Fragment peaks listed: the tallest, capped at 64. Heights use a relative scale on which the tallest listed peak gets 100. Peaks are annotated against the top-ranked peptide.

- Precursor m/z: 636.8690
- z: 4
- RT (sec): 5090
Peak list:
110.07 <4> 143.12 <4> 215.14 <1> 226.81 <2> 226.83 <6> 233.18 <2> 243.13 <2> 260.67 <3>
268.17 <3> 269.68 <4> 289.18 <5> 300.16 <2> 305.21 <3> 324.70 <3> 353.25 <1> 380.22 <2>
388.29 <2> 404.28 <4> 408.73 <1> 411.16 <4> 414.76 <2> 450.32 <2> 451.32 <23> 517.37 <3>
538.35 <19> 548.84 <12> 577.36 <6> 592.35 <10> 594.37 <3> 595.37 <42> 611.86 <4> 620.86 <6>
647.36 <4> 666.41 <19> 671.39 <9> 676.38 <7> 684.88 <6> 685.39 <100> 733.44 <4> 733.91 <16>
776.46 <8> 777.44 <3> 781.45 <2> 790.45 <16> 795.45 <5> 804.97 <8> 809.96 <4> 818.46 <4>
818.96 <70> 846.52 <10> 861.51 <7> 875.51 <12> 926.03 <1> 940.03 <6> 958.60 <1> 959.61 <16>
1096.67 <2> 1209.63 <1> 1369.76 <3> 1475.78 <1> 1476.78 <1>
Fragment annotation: y1 +K[+304.2071] 451.32; y2 +S 538.35; y2 2+ 269.68; y3 +G 595.37; y4 +A 666.41; y5 +E 795.45; b1 +[+304.2071]-V 404.28; b2 +I 517.37; b4 +ES 733.44; b5 +L 846.52; b6 +I 959.61; b7 +H 1096.67; b7 2+ 548.84; b8 2+ +S 592.35; b9 2+ +G 620.86; b10 +E 1369.76; b10 2+ 685.39; b11 2+ +P 733.91; b12 2+ +L 790.45; b13 2+ +G 818.96; b14 2+ +L 875.51; b15 2+ +E 940.03; y2-H2O 2+ 260.67; y3-H2O 577.36; y3-H2O 2+ 289.18; y4-H2O 2+ 324.70; y5-H2O 777.44; b9-H2O 2+ 611.86; b10-H2O 2+ 676.38; b12-H2O 2+ 781.45; b13-H2O 2+ 809.96; int(IE-CO) 215.14; int(IE) 243.13; int(PLG) 268.17; int(GLE) 300.16; int(HSGE) 411.16; imm H 110.07; tag ion 305.21
Best match: [+304.2071]-VIESLIHSGEPLGLEAGSK[+304.2071]
How sure: firm
Mods: a TMTpro tag on the N-terminus and a TMTpro tag on K19
Molecular formula: C101[13C]14H192N24[15N]4O35
Mass error: +0.5 ppm
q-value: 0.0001
Neutral mass: 2543.447 Da
Order taken from the database: E3-S4

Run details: For digestion, trypsin was used. Instrument = Orbitrap Fusion Lumos.